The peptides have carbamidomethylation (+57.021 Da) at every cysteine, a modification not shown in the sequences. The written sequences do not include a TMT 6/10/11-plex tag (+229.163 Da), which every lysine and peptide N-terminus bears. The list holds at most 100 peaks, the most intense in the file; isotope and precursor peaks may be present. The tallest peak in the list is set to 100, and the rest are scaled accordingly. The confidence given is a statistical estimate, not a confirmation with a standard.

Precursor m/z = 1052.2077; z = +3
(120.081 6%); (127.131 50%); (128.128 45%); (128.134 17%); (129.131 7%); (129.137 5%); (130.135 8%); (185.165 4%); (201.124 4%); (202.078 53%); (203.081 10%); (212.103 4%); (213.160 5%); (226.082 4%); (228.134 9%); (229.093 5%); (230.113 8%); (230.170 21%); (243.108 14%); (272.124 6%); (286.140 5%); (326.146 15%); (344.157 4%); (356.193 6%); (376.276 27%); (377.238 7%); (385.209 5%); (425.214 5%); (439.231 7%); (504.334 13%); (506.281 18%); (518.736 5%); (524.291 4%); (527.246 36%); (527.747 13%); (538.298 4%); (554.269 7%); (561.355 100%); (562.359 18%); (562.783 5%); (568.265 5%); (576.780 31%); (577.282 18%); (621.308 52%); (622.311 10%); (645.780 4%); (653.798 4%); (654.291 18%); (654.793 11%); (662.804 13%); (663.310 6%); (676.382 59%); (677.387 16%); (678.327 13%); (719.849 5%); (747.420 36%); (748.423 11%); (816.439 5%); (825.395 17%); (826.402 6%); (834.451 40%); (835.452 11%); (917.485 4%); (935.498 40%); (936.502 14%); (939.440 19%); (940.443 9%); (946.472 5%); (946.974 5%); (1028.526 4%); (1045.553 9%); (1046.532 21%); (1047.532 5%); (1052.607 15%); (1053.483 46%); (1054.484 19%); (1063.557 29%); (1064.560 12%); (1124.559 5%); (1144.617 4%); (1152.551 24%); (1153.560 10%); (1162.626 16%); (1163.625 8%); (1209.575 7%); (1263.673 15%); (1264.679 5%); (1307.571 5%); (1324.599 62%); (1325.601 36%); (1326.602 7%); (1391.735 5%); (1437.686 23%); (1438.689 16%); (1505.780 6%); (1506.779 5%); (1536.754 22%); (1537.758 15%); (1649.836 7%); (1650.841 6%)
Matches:
1. FEN(deam)GFNNVGDIVLNQTVQTSAN(deam)GQK	99%
Molecular formula: C131[13C]8H218N34[15N]2O47
Calculated monoisotopic mass: 3153.5984 Da
Precursor mass error: +0.9 ppm
Matched intensity: 76%
Bonds covered: 23 of 24
Observed mass: 3153.601 Da
Peak labels: 120.081 [imm F], 127.131 [reporter], 128.128 [reporter], 128.134 [reporter], 129.131 [reporter], 129.137 [reporter], 130.135 [reporter], 185.165 [internal IV-28], 201.124 [internal TV], 212.103 [internal QT-18], 213.160 [internal IV], 228.134 [internal LN], 229.093 [internal NN], 230.113 [internal QT], 230.170 [tag ion], 243.108 [internal NQ], 272.124 [internal VGD], 286.140 [internal GDI], 326.146 [internal NQT-18], 344.157 [internal NQT], 356.193 [internal LNQ], 376.276 [y1], 377.238 [b1], 385.209 [internal VGDI], 504.334 [y2], 506.281 [b2], 561.355 [y3], 562.359 [y3 13C], 621.308 [b3], 622.311 [b3 13C], 676.382 [y4], 677.387 [y4 13C], 678.327 [b4], 747.420 [y5], 748.423 [y5 13C], 816.439 [y6-18], 825.395 [b5], 826.402 [b5 13C], 834.451 [y6], 835.452 [y6 13C], 917.485 [y7-18], 935.498 [y7], 936.502 [y7 13C], 939.440 [b6], 940.443 [b6 13C], 1045.553 [y8-18], 1046.532 [parent-17^3], 1063.557 [y8], 1064.560 [y8 13C], 1124.559 [a8], 1144.617 [y9-18], 1152.551 [b8], 1153.560 [b8 13C], 1162.626 [y9], 1163.625 [y9 13C], 1209.575 [b9], 1263.673 [y10], 1264.679 [y10 13C], 1307.571 [b10-17], 1324.599 [b10], 1325.601 [b10 13C], 1326.602 [b10 13C2], 1391.735 [y11], 1437.686 [b11], 1438.689 [b11 13C], 1505.780 [y12], 1506.779 [y12 13C], 1536.754 [b12], 1537.758 [b12 13C], 1649.836 [b13], 1650.841 [b13 13C]

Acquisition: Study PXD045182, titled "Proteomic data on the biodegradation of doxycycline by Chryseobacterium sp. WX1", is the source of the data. Sample: Chryseobacterium sp. P567. Sample conditions: strain: WX1; material: cells; time: 24 h; medium: doxycycline degradation medium. Digestion was done with trypsin. Spectra were acquired by HCD fragmentation; the instrument was Orbitrap Exploris 480.